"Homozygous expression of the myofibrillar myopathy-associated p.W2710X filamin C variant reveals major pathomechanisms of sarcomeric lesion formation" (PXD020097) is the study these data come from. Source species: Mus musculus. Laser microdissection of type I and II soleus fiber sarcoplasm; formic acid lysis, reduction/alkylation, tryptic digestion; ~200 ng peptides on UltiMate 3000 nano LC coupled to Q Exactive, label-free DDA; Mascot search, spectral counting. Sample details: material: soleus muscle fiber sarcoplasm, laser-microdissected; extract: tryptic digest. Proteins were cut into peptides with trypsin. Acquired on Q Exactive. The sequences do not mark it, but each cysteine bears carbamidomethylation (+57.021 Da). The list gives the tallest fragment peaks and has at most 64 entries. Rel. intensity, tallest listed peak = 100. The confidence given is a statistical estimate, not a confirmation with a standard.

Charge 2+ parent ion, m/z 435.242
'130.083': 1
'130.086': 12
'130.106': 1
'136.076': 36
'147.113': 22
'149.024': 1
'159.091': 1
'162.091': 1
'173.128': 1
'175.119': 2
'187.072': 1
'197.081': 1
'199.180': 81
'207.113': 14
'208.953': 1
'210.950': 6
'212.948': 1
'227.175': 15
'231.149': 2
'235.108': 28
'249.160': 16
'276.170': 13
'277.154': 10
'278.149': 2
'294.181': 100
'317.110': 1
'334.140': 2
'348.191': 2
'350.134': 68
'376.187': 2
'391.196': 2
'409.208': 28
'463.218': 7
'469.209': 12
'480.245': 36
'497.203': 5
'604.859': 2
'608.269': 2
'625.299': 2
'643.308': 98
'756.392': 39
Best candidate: ILYADFK
Posterior probability: 99%
Modifications: none | Molecular formula: C43H64N8O11 | Theoretical neutral mass: 868.4695 Da | Order not shown by the fragments: none
Labelled peaks: {"130.086": "y1-NH3+", "136.076": "imm Y", "147.113": "y1+", "187.072": "internal-AD", "199.180": "a2+", "207.113": "internal-YA-CO", "227.175": "b2+", "235.108": "internal-YA", "276.170": "y2-H2O+", "277.154": "y2-NH3+", "294.181": "y2+", "334.140": "internal-ADF", "348.191": "internal-LYA", "350.134": "internal-YAD", "391.196": "y3-H2O+", "409.208": "y3+", "463.218": "y4-NH3+", "480.245": "y4+", "497.203": "internal-YADF", "625.299": "y5-H2O+", "643.308": "y5+", "756.392": "y6+"}